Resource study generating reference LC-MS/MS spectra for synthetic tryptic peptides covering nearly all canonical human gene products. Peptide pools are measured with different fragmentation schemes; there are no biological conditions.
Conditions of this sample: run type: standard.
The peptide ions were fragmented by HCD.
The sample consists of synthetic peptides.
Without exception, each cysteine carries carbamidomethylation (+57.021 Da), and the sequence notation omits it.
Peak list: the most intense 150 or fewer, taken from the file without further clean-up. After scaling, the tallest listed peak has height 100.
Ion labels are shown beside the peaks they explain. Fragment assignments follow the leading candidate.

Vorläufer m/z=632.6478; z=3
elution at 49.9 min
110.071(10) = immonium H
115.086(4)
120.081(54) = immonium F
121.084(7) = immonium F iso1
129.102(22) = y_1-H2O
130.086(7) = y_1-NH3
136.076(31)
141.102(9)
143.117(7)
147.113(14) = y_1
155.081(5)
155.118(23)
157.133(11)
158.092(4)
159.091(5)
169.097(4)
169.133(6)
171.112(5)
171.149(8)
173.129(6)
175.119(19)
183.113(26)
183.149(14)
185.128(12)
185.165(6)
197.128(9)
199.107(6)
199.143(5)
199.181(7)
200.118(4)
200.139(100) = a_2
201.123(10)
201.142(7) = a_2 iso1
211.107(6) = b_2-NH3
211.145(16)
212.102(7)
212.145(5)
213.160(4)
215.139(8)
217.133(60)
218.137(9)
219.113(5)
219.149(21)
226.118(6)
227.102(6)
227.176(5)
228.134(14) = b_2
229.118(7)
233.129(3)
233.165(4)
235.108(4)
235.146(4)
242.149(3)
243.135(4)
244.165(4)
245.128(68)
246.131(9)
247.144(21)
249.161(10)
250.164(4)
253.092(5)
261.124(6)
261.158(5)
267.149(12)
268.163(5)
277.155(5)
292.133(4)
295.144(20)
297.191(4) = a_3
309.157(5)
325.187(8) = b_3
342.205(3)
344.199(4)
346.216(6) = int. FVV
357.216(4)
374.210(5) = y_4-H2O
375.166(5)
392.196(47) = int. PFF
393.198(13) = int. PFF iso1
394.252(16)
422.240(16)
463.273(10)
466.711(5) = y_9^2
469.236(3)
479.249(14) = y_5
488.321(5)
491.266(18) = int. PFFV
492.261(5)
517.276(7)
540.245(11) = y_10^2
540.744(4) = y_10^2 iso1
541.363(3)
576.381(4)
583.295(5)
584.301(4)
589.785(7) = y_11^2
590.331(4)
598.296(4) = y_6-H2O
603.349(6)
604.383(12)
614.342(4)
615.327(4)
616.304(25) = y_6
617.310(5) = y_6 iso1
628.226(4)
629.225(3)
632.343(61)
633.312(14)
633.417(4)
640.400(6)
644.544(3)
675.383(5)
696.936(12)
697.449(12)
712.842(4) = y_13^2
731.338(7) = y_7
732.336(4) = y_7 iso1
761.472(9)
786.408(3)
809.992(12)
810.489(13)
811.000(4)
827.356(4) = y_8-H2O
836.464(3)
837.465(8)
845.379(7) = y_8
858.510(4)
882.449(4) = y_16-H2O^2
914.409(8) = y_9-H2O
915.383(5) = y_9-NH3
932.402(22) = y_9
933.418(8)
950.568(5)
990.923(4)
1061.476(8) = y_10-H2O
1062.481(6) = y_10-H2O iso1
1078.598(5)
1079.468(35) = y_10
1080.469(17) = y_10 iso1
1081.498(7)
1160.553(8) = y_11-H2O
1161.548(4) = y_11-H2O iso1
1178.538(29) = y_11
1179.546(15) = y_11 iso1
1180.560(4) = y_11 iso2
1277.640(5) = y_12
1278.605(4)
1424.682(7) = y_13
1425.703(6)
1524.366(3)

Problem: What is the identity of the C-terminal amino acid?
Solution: Lysine (K).

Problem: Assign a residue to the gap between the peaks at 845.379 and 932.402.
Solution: The residue mass of serine (S) is 87.032, which matches the gap of 87.023.

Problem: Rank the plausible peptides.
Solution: NLPFFVVFSNDHSSGTK (prob. 99%)

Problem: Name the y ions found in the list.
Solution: y1, y5, y6, y7, y8, y9, y10, y11, y12 and y13.